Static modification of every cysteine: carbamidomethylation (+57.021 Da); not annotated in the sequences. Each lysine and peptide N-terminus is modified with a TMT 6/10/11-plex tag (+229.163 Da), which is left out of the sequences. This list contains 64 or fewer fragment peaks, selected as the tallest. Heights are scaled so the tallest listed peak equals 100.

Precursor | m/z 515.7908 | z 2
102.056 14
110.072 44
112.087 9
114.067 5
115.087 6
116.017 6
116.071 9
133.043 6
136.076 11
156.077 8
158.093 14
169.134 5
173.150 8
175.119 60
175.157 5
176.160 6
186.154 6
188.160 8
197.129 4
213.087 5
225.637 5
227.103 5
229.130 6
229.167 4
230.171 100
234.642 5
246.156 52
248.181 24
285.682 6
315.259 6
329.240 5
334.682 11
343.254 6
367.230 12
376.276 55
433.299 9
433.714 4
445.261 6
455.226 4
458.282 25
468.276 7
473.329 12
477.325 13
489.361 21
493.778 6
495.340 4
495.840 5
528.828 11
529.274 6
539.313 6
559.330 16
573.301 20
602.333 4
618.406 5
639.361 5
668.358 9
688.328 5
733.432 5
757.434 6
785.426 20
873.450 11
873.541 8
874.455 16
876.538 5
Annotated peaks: 175.119 y1 +R, 246.156 y2 +A, 573.301 y5 +TPE, 688.328 y6 +D, 343.254 b1 +L, 458.282 b2 +D, 559.330 b3 +T, 785.426 b5 +PE, 158.093 y1-NH3, 229.130 y2-NH3, 455.226 y4-NH3, 315.259 a1, 757.434 a5, 102.056 Imm-E, 112.087 Imm-R-NH3, 230.171 tag ion
Rank 1: LDTPEAR
Est. probability: 95%
Chemical formula: C41[13C]4H76N11[15N]O15; Precursor error: +1.2 ppm; Cleavages seen: 5 of 6; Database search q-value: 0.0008; Source protein: mitogen-activated protein kinase (mapk13, A0A669C471); Protein positions: 247-253; Organism: Oreochromis niloticus

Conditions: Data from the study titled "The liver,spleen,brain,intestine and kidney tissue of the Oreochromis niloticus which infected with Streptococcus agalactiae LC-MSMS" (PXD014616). This one is from Oreochromis niloticus niloticus. The digestion used trypsin. Run on Q Exactive, fragmented with HCD.